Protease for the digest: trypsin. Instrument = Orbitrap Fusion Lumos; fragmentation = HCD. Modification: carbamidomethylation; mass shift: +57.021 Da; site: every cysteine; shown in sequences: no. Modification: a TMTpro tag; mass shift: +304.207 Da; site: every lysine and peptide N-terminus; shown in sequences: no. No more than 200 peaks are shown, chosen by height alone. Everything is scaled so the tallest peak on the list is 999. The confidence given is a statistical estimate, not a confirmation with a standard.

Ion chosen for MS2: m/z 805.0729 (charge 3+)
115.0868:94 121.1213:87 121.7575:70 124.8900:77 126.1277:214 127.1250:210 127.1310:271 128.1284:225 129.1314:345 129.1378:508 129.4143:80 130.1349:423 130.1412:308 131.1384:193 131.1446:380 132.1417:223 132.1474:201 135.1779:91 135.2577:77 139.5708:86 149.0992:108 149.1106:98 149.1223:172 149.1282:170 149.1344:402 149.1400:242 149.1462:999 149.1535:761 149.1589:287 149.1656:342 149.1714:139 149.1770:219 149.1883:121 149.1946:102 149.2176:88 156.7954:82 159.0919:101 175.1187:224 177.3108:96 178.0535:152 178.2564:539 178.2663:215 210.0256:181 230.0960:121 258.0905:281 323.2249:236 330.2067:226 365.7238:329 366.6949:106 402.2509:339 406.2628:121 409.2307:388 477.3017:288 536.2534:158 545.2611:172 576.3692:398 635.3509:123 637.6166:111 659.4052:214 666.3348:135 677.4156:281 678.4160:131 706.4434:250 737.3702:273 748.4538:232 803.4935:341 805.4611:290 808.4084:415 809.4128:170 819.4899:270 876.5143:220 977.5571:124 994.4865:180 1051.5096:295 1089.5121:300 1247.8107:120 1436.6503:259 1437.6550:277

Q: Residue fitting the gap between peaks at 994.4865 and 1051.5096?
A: The interval measures 57.0231 and matches glycine (G), residue mass 57.0215.

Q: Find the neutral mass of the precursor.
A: Neutral mass = 3 × (m/z − 1.00728) = 2412.197 Da.

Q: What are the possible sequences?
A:
1) TAVTAAGTPCQGWAAQEPHR (99%)

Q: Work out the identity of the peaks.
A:
129.1378: reporter ion
130.1349: reporter ion
808.4084: y7
576.3692: b3
409.2307: y3
131.1446: reporter ion
129.1314: reporter ion
130.1412: reporter ion
1051.5096: y9
477.3017: b2
677.4156: b4
1437.6550: y12+i
737.3702: y6
127.1310: reporter ion
819.4899: b6
1436.6503: y12
748.4538: b5
128.1284: reporter ion
175.1187: y1
132.1417: reporter ion
876.5143: b7
126.1277: reporter ion
659.4052: b4-18
127.1250: reporter ion
132.1474: reporter ion
131.1384: reporter ion
994.4865: y8
809.4128: y7+i
666.3348: y5
678.4160: b4+i
977.5571: b8
406.2628: b1
159.0919: imm(W)

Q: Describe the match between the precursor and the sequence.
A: The computed m/z is 805.0716; the error is therefore +1.6 ppm.

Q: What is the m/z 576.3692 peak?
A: The signal at m/z 576.3692 is annotated b3: the first 3 residues (TAV), charge 1+.

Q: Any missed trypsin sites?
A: No missed sites.

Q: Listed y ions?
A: y1, y3, y5, y6, y7, y8, y9 and y12.